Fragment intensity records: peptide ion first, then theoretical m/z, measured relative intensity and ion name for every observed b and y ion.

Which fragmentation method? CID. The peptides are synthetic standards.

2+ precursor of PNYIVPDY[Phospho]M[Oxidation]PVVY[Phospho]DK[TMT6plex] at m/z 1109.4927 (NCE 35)
375.166	70	b3
376.276	80	y1
488.250	90	b4
491.303	20	y2
587.319	150	b5
588.782	60	y7++
710.297	10	y8++
734.332	60	y3
767.811	10	y9++
799.398	30	b7
816.337	110	y10++
833.401	80	y4
865.871	170	y11++
922.413	20	y12++
932.469	10	y5
1003.945	20	y13++
1029.522	180	y6
1042.428	80	b8
1060.966	999	y14++
1176.557	20	y7
1189.464	40	b9
1385.585	30	b11
1419.587	50	y8
1484.653	30	b12
1534.614	60	y9
1631.667	380	y10
1730.735	60	y11
1842.710	30	b14
1843.819	30	y12

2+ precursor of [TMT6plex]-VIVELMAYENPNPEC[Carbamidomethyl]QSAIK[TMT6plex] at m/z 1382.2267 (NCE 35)
442.323	110	b2
489.360	70	y2
541.391	120	b3
560.397	70	y3
647.429	100	y4
670.434	490	b4
775.488	10	y5
783.518	639	b5
914.558	749	b6
935.518	180	y6
985.595	999	b7
990.971	30	y15++
1064.561	30	y7
1112.035	30	y17++
1148.659	470	b8
1161.614	709	y8
1218.111	100	y19++
1275.656	210	y9
1277.701	739	b9
1372.709	210	y10
1391.744	180	b10
1486.752	490	y11
1488.797	190	b11
1602.840	110	b12
1615.795	310	y12
1699.893	10	b13
1778.858	260	y13
1828.935	10	b14
1849.895	200	y14
1980.936	100	y15

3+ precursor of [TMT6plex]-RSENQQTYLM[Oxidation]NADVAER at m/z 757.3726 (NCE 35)
473.303	143	b2
474.267	999	y4
486.757	285	b6++
537.281	571	b7++
589.294	143	y5
618.812	856	b8++
660.331	143	y6
675.354	856	b9++
716.389	285	b4
774.374	571	y7
805.893	285	b11++
841.412	285	b12++
898.925	856	b13++
899.407	856	y15++
921.409	428	y8
1034.494	285	y9
1048.499	428	b16++
1197.557	143	y10